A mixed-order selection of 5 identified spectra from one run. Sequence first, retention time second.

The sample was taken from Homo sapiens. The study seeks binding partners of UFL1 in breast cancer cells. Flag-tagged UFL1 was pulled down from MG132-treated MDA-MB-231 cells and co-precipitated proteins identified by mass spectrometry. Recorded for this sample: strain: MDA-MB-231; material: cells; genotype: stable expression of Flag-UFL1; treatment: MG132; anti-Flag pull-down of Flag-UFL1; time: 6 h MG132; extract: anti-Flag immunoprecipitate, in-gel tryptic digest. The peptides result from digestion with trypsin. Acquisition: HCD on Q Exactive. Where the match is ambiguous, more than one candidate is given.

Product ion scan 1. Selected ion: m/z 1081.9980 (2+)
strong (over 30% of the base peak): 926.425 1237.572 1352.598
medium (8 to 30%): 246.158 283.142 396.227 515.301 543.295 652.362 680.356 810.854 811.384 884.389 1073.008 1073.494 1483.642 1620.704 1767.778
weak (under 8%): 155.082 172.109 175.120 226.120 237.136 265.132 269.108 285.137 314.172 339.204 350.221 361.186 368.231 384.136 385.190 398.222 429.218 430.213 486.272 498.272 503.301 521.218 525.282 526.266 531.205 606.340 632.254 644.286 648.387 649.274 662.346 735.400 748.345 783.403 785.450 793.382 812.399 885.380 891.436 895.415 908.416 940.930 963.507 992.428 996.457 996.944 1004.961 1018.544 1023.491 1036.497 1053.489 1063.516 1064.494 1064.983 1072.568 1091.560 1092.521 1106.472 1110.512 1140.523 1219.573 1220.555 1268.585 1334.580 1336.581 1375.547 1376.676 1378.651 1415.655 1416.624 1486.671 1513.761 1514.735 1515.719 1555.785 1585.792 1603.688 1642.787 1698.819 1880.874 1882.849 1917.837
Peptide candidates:
#1 GPQLFHMDPSGTFVQC[Carbamidomethyl]DAR 99%
What each peak is:
175.12	y_1+
246.16	y_2+
361.19	y_3+
521.22	y_4+
649.27	y_5+
748.35	y_6+
895.42	y_7+
996.46	y_8+
1053.49	y_9+
1140.52	y_10+
1237.57	y_11+
1352.60	y_12+
1483.64	y_13+
1620.70	y_14+
810.85	y_14++
1767.78	y_15+
884.39	y_15++
1880.87	y_16+
940.93	y_16++
1004.96	y_17++
155.08	b_2+
283.14	b_3+
396.23	b_4+
543.30	b_5+
680.36	b_6+
926.43	b_8+
1023.49	b_9+
1110.51	b_10+
1268.59	b_12+
1415.66	b_13+
1514.74	b_14+
1642.79	b_15+
1917.84	b_17+
632.25	y_5-NH3+
1219.57	y_11-H2O+
1220.56	y_11-NH3+
1334.58	y_12-H2O+
1603.69	y_14-NH3+
265.13	b_3-H2O+
525.28	b_5-H2O+
526.27	b_5-NH3+
662.35	b_6-H2O+
793.38	b_7-H2O+
908.42	b_8-H2O+
368.23	a_4+
515.30	a_5+
652.36	a_6+
1073.49	prec-NH3++
226.12	internal PQ
269.11	internal HM
285.14	internal FH
339.20	internal PQL
384.14	internal HMD
398.22	internal LFH
486.27	internal PQLF
531.21	internal FHMD
Elution time: 18.0 minutes

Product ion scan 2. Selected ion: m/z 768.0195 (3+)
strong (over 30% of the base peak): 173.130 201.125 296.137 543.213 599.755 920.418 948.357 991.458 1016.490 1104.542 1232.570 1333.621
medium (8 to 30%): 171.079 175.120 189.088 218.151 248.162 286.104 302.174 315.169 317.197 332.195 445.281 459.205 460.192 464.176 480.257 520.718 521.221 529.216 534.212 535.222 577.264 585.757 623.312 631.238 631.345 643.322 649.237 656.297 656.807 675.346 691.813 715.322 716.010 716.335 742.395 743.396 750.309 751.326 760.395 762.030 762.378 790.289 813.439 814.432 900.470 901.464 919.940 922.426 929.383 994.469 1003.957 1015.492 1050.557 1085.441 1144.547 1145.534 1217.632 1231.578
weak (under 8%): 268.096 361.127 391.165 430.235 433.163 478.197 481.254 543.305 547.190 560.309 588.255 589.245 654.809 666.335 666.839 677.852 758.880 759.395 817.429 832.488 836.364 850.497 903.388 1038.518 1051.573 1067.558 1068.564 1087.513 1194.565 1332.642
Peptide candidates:
#1 TGHYEC[Carbamidomethyl]AEHLIAC[Carbamidomethyl]EADLNAK 99%
What each peak is:
218.15	y_2+
332.20	y_3+
445.28	y_4+
560.31	y_5+
631.35	y_6+
760.40	y_7+
920.42	y_8+
991.46	y_9+
1104.54	y_10+
1217.63	y_11+
677.85	y_12++
922.43	y_16++
1003.96	y_17++
715.32	y_18+++
296.14	b_3+
459.21	b_4+
948.36	b_8+
543.21	b_9++
599.76	b_10++
656.30	b_11++
691.81	b_12++
929.38	b_16++
201.13	y_2-NH3+
315.17	y_3-NH3+
903.39	y_8-NH3+
1087.51	y_10-NH3+
534.21	b_9-H2O++
Elution time: 14.6 minutes

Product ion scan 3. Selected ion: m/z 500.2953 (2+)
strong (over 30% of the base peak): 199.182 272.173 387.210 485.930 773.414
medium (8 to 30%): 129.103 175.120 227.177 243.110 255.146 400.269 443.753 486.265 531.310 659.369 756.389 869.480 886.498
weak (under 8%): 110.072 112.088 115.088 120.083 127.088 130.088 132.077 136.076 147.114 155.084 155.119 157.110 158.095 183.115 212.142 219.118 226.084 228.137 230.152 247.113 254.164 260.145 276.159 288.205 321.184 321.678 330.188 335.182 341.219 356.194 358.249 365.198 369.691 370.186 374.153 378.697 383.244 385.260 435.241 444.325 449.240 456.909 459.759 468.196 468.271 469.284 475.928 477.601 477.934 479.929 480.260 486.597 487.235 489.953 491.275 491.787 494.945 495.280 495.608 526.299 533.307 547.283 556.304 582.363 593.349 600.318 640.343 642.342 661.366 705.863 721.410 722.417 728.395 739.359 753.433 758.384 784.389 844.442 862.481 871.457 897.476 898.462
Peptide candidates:
#1 IINQMKPR 99%
What each peak is:
175.12	y_1+
272.17	y_2+
400.27	y_3+
531.31	y_4+
659.37	y_5+
330.19	y_5++
773.41	y_6+
387.21	y_6++
886.50	y_7+
443.75	y_7++
227.18	b_2+
341.22	b_3+
469.28	b_4+
600.32	b_5+
157.11	y_1-H2O+
158.10	y_1-NH3+
254.16	y_2-H2O+
255.15	y_2-NH3+
383.24	y_3-NH3+
642.34	y_5-NH3+
321.68	y_5-NH3++
756.39	y_6-NH3+
378.70	y_6-NH3++
435.24	y_7-NH3++
199.18	a_2+
491.79	prec-NH3++
228.14	internal IN
243.11	internal NQ
260.15	internal MK
356.19	internal INQ
374.15	internal NQM
487.24	internal INQM
112.09	imm(R-NH3)
Elution time: 8.8 minutes

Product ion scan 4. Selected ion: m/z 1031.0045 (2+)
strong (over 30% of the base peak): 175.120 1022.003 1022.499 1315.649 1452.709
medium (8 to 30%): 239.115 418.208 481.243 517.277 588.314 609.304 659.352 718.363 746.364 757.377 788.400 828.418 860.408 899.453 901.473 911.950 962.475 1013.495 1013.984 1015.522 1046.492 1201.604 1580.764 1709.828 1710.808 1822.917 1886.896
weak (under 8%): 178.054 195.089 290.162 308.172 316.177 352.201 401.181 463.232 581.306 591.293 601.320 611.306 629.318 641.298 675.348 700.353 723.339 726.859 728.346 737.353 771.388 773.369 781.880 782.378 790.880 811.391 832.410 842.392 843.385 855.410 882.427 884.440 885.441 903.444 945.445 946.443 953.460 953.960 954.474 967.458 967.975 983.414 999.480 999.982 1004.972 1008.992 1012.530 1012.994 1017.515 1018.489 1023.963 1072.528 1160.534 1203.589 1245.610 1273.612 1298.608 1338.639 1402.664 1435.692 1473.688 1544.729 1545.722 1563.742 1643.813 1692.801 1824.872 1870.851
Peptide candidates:
#1 HTLEQHNWNIEAAVQDR 99%
What each peak is:
175.12	y_1+
418.21	y_3+
517.28	y_4+
588.31	y_5+
659.35	y_6+
788.40	y_7+
901.47	y_8+
1015.52	y_9+
1201.60	y_10+
1315.65	y_11+
1452.71	y_12+
726.86	y_12++
1580.76	y_13+
790.88	y_13++
1709.83	y_14+
855.41	y_14++
911.95	y_15++
962.48	y_16++
239.12	b_2+
352.20	b_3+
481.24	b_4+
609.30	b_5+
746.36	b_6+
860.41	b_7+
1046.49	b_8+
1160.53	b_9+
1273.61	b_10+
1402.66	b_11+
1473.69	b_12+
737.35	b_12++
1544.73	b_13+
1643.81	b_14+
1886.90	b_16+
401.18	y_3-NH3+
1298.61	y_11-NH3+
1435.69	y_12-NH3+
1563.74	y_13-NH3+
781.88	y_13-H2O++
782.38	y_13-NH3++
1692.80	y_14-NH3+
903.44	y_15-NH3++
953.46	y_16-H2O++
953.96	y_16-NH3++
463.23	b_4-H2O+
591.29	b_5-H2O+
728.35	b_6-H2O+
842.39	b_7-H2O+
843.39	b_7-NH3+
581.31	a_5+
718.36	a_6+
832.41	a_7+
1018.49	a_8+
1022.00	prec-H2O++
1022.50	prec-NH3++
1545.72	b_13+ isotope
Elution time: 14.1 minutes

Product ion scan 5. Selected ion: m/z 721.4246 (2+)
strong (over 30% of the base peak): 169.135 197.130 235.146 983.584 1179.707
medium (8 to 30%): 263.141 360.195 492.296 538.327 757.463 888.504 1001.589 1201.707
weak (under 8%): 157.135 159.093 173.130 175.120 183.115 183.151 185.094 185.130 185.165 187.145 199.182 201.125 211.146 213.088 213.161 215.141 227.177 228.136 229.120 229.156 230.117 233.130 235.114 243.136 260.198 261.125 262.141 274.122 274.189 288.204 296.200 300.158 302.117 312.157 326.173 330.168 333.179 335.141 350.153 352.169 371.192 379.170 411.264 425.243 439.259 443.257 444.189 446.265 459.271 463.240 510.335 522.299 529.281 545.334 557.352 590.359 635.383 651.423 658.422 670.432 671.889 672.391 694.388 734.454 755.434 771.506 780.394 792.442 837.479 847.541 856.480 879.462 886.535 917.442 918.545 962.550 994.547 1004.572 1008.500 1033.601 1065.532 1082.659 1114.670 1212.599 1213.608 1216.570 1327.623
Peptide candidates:
#1 VYPVPDLLVIADK 99%
What each peak is:
262.14	y_2+
333.18	y_3+
446.27	y_4+
545.33	y_5+
658.42	y_6+
771.51	y_7+
886.54	y_8+
983.58	y_9+
492.30	y_9++
1082.66	y_10+
1179.71	y_11+
590.36	y_11++
671.89	y_12++
263.14	b_2+
360.20	b_3+
459.27	b_4+
235.15	a_2+
157.14	internal IA-CO
169.14	internal PV-CO
185.09	internal PD-CO
185.13	internal IA
185.17	internal LV-CO
197.13	internal PV
199.18	internal LL-CO
201.13	internal DL-CO
213.09	internal PD
213.16	internal LV
227.18	internal LL
229.12	internal DL
233.13	internal YP-CO
261.13	internal YP
300.16	internal IAD
312.16	internal VPD
326.17	internal PDL
425.24	internal VPDL
439.26	internal PDLL
522.30	internal PVPDL
538.33	internal PDLLV
635.38	internal PVPDLL
672.39	y_12++ isotope
Elution time: 24.0 minutes